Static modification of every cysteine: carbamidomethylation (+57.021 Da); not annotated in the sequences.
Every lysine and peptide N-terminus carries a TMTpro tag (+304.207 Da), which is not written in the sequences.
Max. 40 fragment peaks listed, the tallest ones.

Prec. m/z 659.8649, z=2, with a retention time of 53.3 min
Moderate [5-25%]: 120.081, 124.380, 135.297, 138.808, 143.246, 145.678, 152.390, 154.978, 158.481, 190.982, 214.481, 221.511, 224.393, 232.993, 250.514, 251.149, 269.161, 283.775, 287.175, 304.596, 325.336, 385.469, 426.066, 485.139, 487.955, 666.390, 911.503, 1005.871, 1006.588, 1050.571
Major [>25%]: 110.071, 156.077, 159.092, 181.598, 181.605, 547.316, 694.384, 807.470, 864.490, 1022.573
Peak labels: y1 = 156.077 | y2 = 269.161 | b3 = 547.316 | b4 = 694.384 | b5 = 807.470 | b6 = 864.490 | b7 = 1050.571 | y2-H2O = 251.149 | a4 = 666.390 | a7 = 1022.573 | imm(H) = 110.071 | imm(F) = 120.081 | imm(W) = 159.092
Shortlist:
- AGNFIGWLH	very strong
Intensity explained: 64%; Bonds covered: 6 of 8; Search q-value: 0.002; From protein: Staphylococcal nuclease domain-containing protein 1 (Snd1, Q78PY7); Taxon: Mus musculus; Termini: one end was not made by the enzyme

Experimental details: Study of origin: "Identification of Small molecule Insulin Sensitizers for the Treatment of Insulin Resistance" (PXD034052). The origin of the sample is Mus musculus. Reduction, alkylation, SP3 cleanup, trypsin/Lys-C digestion, TMTpro-16plex labelling, pooling, basic pH reverse-phase fractionation (24 fractions, 12 analysed), stage-tip desalting, LC-MS/MS on Orbitrap Eclipse. Sample details: multiplex: pooled TMTpro-16plex channels of mixed experimental conditions. Proteins were cut into peptides with trypsin. MS instrument: Orbitrap Eclipse | fragmentation: HCD.